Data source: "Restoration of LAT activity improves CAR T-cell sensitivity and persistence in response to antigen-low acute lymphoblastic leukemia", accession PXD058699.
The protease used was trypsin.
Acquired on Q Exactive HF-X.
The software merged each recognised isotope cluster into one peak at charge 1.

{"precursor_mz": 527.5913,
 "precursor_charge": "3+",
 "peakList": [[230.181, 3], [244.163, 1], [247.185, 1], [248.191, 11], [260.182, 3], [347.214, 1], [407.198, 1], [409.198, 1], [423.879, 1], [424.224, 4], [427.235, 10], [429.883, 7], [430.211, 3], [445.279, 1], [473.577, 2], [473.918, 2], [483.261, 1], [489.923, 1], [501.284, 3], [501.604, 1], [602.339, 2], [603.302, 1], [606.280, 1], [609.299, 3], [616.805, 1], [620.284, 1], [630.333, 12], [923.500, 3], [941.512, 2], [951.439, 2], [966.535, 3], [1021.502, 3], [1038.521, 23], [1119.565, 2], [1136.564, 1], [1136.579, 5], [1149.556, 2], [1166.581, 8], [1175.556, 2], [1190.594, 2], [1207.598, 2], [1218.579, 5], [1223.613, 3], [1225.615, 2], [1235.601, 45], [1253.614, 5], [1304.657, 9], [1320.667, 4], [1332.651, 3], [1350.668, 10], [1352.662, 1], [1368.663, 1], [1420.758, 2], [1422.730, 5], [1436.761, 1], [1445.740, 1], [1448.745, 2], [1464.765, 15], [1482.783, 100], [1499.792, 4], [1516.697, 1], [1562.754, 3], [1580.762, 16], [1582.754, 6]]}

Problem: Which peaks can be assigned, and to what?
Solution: 230.181 [y2-18], 248.191 [y2], 260.182 [b2], 347.214 [b3], 409.198 [internal MR(+6)D], 501.284 [b5], 602.339 [a6], 630.333 [b6], 923.500 [b8], 951.439 [y7], 1021.502 [b9-17], 1038.521 [b9], 1136.579 [y10-98], 1149.556 [b10-17], 1166.581 [b10], 1223.613 [y11-98], 1235.601 [b11-98], 1320.667 [y12-98], 1332.651 [b12-98], 1580.762 [precursor]

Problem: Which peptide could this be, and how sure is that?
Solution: R(+6)PSPGEMR(+6)DQS(ph)PK(+4) (0.99)